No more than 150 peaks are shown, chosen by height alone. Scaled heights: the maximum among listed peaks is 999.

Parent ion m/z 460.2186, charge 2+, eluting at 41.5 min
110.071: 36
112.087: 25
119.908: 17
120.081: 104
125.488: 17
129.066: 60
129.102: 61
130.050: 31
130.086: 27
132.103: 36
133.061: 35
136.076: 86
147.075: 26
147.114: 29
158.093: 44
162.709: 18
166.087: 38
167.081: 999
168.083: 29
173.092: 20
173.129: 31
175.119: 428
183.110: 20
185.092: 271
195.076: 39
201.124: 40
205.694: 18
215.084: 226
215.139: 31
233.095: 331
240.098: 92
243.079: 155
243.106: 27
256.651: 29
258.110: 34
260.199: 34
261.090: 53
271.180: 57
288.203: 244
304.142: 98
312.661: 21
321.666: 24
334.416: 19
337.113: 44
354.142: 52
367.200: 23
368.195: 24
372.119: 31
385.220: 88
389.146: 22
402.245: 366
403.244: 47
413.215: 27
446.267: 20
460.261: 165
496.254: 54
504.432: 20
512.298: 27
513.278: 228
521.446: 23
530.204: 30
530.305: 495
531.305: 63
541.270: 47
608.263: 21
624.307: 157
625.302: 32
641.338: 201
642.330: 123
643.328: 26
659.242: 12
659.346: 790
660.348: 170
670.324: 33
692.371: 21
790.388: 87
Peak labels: {"112.087": "imm(R-NH3)", "158.093": "y1-NH3", "175.119": "y1", "233.095": "a2", "240.098": "internal EQ-H2O", "243.079": "b2-H2O", "243.106": "internal QN", "258.110": "internal EQ", "261.090": "b2", "271.180": "y2-NH3", "288.203": "y2", "321.666": "y5-NH3++", "372.119": "b3-H2O", "385.220": "y3-NH3", "389.146": "internal MEQ", "402.245": "y3", "512.298": "y4-H2O", "513.278": "y4-NH3", "530.305": "y4", "531.305": "y4 iso1", "641.338": "y5-H2O", "659.346": "y5", "660.348": "y5 iso1", "790.388": "y6"}
Peptide call: EMEQNLR
ID confidence: 99%
Close rivals: none in contention
Mods: none | Elemental formula: C36H62N12O14S | Intensity explained: 54% | Bond coverage: 6 of 6 | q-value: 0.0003 | Source protein: Keratin, type I cytoskeletal 9 (KRT9, P35527) | Observed mass: 918.423 Da | Specificity: one end was not made by the enzyme | Order not shown by the fragments: none

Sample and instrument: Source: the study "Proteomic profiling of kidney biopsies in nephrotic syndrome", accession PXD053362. Sample source (organism): Homo sapiens. Kidney biopsies from children and adults with idiopathic nephrotic syndrome, classified as minimal change disease or focal segmental glomerulosclerosis across three age groups, were laser-microdissected into glomeruli and tubulointerstitium and analysed by label-free proteomics. The aim was to find proteomic patterns related to histological pattern and age. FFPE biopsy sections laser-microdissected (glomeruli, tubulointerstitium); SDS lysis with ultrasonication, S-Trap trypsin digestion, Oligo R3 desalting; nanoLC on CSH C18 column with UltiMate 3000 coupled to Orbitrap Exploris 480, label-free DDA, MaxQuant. Conditions of this sample: material: laser-microdissected kidney biopsy tissue (FFPE); clinical group: idiopathic nephrotic syndrome. The peptides come from proteins digested with trypsin. Setup: Orbitrap Exploris 480, HCD.